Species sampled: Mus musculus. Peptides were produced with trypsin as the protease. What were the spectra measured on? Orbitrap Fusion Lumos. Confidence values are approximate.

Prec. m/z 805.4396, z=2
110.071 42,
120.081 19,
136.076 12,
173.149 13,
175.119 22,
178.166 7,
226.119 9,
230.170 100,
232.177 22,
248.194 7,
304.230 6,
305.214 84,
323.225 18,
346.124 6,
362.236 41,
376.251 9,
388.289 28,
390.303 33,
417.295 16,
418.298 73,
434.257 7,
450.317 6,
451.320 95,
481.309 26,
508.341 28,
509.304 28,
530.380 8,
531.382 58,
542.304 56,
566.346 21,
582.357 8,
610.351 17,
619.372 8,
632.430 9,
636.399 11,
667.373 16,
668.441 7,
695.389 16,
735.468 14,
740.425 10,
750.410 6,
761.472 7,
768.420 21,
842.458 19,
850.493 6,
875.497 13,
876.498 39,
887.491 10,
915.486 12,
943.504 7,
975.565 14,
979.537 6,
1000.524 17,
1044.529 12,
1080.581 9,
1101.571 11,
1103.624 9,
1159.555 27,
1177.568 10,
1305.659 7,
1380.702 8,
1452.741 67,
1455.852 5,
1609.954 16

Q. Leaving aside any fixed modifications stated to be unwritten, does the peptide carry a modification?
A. Yes (a TMTpro tag on the N-terminus and a TMTpro tag on K9).

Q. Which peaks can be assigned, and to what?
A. 451.320 = y1; 566.346 = y2; 695.389 = y3; 842.458 = y4; 943.504 = y5; 1000.524 = y6; 1101.571 = y7; 362.236 = b1; 509.304 = b2; 610.351 = b3; 667.373 = b4; 768.420 = b5; 915.486 = b6; 1044.529 = b7; 1159.555 = b8; 750.410 = b5-H2O; 481.309 = a2; 582.357 = a3; 740.425 = a5; 887.491 = a6; 120.081 = imm(F); 305.214 = cleaved tag

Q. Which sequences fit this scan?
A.
#1 [TMTpro]-GFTGTFEDK[TMTpro] - secure
Probably co-isolated: [TMTpro]-LITEDVQGK[TMTpro], charge 2, m/z 805.98; its peaks: 508.341 = y2; 531.382 = b2; 632.430 = b3; 636.399 = y3; 735.468 = y4; 761.472 = b4; 850.493 = y5; 876.498 = b5; 975.565 = b6; 979.537 = y6; 1080.581 = y7; 1103.624 = b7